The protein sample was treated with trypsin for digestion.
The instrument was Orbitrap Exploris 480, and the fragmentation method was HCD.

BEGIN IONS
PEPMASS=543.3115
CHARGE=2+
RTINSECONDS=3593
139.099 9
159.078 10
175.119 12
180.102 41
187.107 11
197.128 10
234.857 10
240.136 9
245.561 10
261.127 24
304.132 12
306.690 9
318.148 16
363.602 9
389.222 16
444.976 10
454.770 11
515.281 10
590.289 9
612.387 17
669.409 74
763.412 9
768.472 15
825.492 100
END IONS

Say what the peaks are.
y1 +R 175.119, y6 612.387, y6^2+ 306.690, y7 +G 669.409, y8 +V 768.472, y9 +G 825.492, b2 +IM[Oxidation] 261.127, b3 +G 318.148, b2-CH4SO 197.128, internal M[Oxidation]GV 304.132

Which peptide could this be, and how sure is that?
IM[Oxidation]GVGPVGAIR, very strong

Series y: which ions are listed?
y1, y6, y7, y8 and y9.